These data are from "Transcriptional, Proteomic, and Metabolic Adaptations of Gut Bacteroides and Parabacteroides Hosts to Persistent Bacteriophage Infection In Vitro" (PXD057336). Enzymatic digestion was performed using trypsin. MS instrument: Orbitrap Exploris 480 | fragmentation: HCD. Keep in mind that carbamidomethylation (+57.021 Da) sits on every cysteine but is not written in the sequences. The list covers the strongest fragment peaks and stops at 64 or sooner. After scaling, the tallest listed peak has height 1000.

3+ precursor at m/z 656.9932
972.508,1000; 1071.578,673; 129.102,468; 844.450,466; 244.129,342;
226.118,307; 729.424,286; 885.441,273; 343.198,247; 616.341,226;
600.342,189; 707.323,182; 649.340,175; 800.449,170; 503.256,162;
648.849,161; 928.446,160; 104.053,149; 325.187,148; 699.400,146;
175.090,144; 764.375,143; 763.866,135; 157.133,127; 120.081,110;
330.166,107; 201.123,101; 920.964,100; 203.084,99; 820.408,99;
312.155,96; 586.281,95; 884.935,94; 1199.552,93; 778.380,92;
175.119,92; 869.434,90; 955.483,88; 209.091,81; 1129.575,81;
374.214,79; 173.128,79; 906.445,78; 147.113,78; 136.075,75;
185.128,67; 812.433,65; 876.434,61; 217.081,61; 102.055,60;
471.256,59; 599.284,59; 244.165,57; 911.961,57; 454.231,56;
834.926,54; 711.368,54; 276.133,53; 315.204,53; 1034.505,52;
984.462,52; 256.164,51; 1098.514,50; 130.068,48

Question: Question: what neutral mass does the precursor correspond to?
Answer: It is 1967.958 Da, since (m/z − 1.00728) × 3 gives that value.

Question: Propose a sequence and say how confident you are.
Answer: ISELLSEYQTMNKEQR - 99%

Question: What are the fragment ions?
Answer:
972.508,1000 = unassigned; 1071.578,673 = unassigned; 129.102,468 = unassigned; 844.450,466 = unassigned; 244.129,342 = unassigned;
226.118,307 = unassigned; 729.424,286 = unassigned; 885.441,273 = unassigned; 343.198,247 = unassigned; 616.341,226 = unassigned;
600.342,189 = unassigned; 707.323,182 = y11++; 649.340,175 = unassigned; 800.449,170 = unassigned; 503.256,162 = unassigned;
648.849,161 = unassigned; 928.446,160 = y15++; 104.053,149 = imm. M; 325.187,148 = unassigned; 699.400,146 = unassigned;
175.090,144 = unassigned; 764.375,143 = y12++ iso1; 763.866,135 = y12++; 157.133,127 = unassigned; 120.081,110 = unassigned;
330.166,107 = b3; 201.123,101 = b2; 920.964,100 = unassigned; 203.084,99 = unassigned; 820.408,99 = y13++;
312.155,96 = b3-H2O; 586.281,95 = unassigned; 884.935,94 = y14++; 1199.552,93 = unassigned; 778.380,92 = unassigned;
175.119,92 = y1; 869.434,90 = unassigned; 955.483,88 = unassigned; 209.091,81 = unassigned; 1129.575,81 = unassigned;
374.214,79 = unassigned; 173.128,79 = a2; 906.445,78 = y7; 147.113,78 = unassigned; 136.075,75 = imm. Y;
185.128,67 = unassigned; 812.433,65 = unassigned; 876.434,61 = unassigned; 217.081,61 = unassigned; 102.055,60 = imm. E;
471.256,59 = unassigned; 599.284,59 = y9++; 244.165,57 = unassigned; 911.961,57 = unassigned; 454.231,56 = unassigned;
834.926,54 = unassigned; 711.368,54 = unassigned; 276.133,53 = unassigned; 315.204,53 = unassigned; 1034.505,52 = y8;
984.462,52 = unassigned; 256.164,51 = unassigned; 1098.514,50 = unassigned; 130.068,48 = unassigned
Likely interfering peptide: DKVQDLLEQAR [z=2] - b2 244.129, b3 343.198, y3 374.214, b4 471.256, y4 503.256, b5 586.281, y5 616.341, y6 729.424, y7 844.450, y8 972.508, y9 1071.578